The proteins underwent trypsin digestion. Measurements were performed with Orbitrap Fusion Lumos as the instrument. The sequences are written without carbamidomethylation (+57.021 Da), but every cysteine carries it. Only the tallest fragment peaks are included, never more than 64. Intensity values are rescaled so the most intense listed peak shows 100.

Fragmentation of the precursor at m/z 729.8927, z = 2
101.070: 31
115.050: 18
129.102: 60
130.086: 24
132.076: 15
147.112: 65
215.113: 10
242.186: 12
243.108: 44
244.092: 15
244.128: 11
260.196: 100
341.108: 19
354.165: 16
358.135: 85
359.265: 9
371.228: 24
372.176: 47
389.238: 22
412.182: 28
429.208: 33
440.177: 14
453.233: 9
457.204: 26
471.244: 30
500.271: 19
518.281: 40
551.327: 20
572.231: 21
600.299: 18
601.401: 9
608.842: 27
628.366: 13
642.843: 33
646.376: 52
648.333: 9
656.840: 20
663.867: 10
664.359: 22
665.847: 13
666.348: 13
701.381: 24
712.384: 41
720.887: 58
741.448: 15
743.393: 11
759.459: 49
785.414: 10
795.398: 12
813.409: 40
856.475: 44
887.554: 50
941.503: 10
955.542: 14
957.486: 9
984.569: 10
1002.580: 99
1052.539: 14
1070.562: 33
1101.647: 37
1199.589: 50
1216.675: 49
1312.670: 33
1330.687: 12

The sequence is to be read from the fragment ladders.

Precursor m/z = 729.8927, charge = 2+, neutral mass = 1457.771 Da.

From the C-terminus, the y series, with water plus one proton (19.018) as its origin:
y1 147.112: +128.094 = K
y2 260.196: +113.084 = L/I
y3 389.238: +129.042 = E
y4 518.281: +129.043 = E
y5 646.376: +128.095 = K
y6 759.459: +113.083 = L/I
y7 887.554: +128.095 = K
y8 1002.580: +115.026 = D
y9 1101.647: +99.067 = V
y10 1216.675: +115.028 = D
End of the y ladder to MH+: 242.10 = tentatively N + Q, order unknown

The b series goes from the N-terminus, and its starting value is a proton (1.007):
b? 115.050: +114.043 = a gap consistent with N, or G + G
b? 243.108: +128.058 = Q
b? 358.135: +115.027 = D
b? 457.204: +99.069 = V
b? 572.231: +115.027 = D
b? 813.409: +241.178 = tentatively K + L/I, order unknown
b? 941.503: +128.094 = K
b? 1199.589: +258.086 = a gap consistent with E + E
b? 1312.670: +113.081 = L/I
From the final b ion to the full peptide (MH+, water subtracted): 128.10 = K

Sequence with mass gaps: <gap 114.043>QDVDKLKEELK. L stands for leucine or isoleucine, which have the same mass.

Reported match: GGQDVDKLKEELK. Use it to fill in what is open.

GG weighs 114.043, for the gap of 114.043.
Calculated mass 1457.773 Da; observed 1457.771 Da.

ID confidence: 0.99
What each peak is: 147.112 y1+ | 260.196 y2+ | 389.238 y3+ | 518.281 y4+ | 646.376 y5+ | 759.459 y6+ | 887.554 y7+ | 1002.580 y8+ | 1101.647 y9+ | 551.327 y9++ | 1216.675 y10+ | 608.842 y10++ | 701.381 y12++ | 115.050 b2+ | 243.108 b3+ | 358.135 b4+ | 457.204 b5+ | 572.231 b6+ | 813.409 b8+ | 941.503 b9+ | 1199.589 b11+ | 600.299 b11++ | 1312.670 b12+ | 656.840 b12++ | 129.102 y1-H2O+ | 130.086 y1-NH3+ | 242.186 y2-H2O+ | 371.228 y3-H2O+ | 500.271 y4-H2O+ | 628.366 y5-H2O+ | 741.448 y6-H2O+ | 984.569 y8-H2O+ | 663.867 y11-H2O++ | 664.359 y11-NH3++ | 341.108 b4-NH3+ | 440.177 b5-NH3+ | 795.398 b8-H2O+ | 1052.539 b10-H2O+ | 215.113 a3+ | 429.208 a5+ | 785.414 a8+ | 720.887 parent-H2O++ | 244.092 internal-QD | 244.128 internal-DK | 354.165 internal-EEL-H2O | 372.176 internal-EEL | 101.070 immonium Q